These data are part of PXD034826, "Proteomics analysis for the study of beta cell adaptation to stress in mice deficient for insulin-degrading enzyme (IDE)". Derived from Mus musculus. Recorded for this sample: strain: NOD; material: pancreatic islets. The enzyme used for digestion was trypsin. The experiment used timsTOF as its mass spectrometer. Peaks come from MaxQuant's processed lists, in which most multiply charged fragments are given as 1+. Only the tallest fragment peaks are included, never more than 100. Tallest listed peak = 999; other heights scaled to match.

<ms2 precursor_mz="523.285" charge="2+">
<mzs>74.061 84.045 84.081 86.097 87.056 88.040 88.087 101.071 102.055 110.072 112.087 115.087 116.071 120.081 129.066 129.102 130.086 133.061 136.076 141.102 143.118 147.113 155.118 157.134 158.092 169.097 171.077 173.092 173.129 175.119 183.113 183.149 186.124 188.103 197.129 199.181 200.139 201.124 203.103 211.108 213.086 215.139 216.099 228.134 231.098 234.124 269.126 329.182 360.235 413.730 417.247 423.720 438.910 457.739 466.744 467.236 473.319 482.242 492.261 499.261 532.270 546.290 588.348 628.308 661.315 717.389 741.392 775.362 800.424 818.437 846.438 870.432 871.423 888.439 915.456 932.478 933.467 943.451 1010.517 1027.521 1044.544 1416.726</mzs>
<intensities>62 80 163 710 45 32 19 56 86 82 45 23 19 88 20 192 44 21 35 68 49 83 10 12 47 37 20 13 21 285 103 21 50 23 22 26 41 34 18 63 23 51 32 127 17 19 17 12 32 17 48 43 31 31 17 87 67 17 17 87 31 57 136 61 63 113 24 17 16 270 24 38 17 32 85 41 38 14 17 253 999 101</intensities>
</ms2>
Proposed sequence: LNTEDIK(cam)R, 90%
Modified residues: carbamidomethylation on K7
Molecular formula: C43H76N14O16
Monoisotopic mass: 1044.5564 Da
Backbone bonds with an ion: 7 of 7
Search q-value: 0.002
Taxon: Mus musculus
Precursor neutral mass: 1044.555 Da
Order taken from the database: none
Peaks accounted for: 74.061 (imm T) | 84.045 (imm E-H2O) | 86.097 (imm L/I) | 87.056 (imm N) | 88.040 (imm D) | 102.055 (imm E) | 112.087 (imm R-NH3) | 158.092 (y1-NH3+) | 175.119 (y1+) | 200.139 (a2+) | 211.108 (b2-NH3+) | 228.134 (b2+) | 329.182 (b3+) | 360.235 (y2+) | 457.739 (y7-H2O++) | 466.744 (y7++) | 473.319 (y3+) | 588.348 (y4+) | 717.389 (y5+) | 800.424 (y6-H2O+) | 818.437 (y6+) | 915.456 (y7-NH3+) | 932.478 (y7+)